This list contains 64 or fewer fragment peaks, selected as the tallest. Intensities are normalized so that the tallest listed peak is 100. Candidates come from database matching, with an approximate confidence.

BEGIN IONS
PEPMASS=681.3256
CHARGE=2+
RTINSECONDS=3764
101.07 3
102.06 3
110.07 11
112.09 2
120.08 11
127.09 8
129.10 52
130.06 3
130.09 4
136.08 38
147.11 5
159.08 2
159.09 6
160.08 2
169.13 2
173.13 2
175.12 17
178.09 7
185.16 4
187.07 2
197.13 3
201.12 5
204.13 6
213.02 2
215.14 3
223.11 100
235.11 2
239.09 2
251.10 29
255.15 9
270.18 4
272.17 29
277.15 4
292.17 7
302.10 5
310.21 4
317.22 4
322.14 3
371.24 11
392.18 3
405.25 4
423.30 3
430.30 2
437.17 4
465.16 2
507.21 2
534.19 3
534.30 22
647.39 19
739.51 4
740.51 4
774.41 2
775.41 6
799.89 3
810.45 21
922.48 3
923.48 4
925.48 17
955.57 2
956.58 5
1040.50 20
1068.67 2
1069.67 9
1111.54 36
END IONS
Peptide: SYADDYLYVPR (prob. 0.99)
Matched intensity: 65%
Bonds covered: 9 of 10
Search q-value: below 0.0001
Peak assignments:
175.12: y1
272.17: y2
371.24: y3
534.30: y4
647.39: y5
810.45: y6
925.48: y7
1040.50: y8
1111.54: y9
251.10: b2
322.14: b3
437.17: b4
255.15: y2-NH3
223.11: a2
159.08: AD-CO internal
169.13: VP-CO internal
187.07: AD internal
197.13: VP internal
235.11: YA internal
277.15: YL internal
302.10: ADD internal
392.18: DYL internal
465.16: YADD internal
507.21: DDYL internal
112.09: R-NH3 immonium
136.08: Y immonium
Another precursor seems to contribute: YKLSEPVLLLGK (2+), giving y1 147.11, y2 204.13, b2 292.17, y3 317.22, b3 405.25, y4 430.30, y7 739.51, y10 1068.67

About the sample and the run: Sample: Dreissena polymorpha. Proteins were proteolysed with trypsin. What were the spectra measured on? Q Exactive.